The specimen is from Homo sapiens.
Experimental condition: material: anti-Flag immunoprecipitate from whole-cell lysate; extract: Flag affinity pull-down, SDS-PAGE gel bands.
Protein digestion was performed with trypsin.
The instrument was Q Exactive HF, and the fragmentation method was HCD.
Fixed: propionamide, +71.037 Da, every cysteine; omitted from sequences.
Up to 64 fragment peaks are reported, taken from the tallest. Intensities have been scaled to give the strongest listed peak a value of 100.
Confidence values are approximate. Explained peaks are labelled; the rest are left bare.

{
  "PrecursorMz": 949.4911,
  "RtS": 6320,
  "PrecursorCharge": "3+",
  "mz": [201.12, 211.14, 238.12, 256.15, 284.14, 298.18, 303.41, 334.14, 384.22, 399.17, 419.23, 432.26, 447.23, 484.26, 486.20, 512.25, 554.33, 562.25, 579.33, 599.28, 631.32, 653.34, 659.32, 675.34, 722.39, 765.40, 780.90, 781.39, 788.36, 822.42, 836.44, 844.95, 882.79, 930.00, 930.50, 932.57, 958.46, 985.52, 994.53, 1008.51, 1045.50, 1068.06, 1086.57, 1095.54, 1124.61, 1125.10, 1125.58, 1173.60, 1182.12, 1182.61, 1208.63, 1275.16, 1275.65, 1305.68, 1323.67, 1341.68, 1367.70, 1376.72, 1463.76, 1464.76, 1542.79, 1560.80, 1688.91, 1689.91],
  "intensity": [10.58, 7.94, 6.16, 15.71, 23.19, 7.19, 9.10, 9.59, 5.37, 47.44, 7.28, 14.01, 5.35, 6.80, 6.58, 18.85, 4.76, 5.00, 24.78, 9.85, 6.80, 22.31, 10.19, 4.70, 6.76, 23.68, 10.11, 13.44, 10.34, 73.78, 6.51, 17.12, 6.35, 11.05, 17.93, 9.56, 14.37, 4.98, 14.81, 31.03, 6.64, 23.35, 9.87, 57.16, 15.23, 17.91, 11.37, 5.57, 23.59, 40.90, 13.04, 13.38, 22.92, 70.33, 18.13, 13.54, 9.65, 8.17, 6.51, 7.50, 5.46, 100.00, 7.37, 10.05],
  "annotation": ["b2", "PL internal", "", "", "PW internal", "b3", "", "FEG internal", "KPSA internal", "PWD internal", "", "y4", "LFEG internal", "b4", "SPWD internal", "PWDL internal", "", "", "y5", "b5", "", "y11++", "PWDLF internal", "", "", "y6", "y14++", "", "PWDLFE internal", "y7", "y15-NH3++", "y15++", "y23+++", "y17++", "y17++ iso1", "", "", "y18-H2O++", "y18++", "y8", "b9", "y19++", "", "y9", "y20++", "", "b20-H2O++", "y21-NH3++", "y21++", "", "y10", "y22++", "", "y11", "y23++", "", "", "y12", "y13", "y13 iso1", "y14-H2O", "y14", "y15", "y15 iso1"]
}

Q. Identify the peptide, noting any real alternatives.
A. ISPWDLFEGLKPSAPLSWGWFGTVR
Confidence: secure, 99%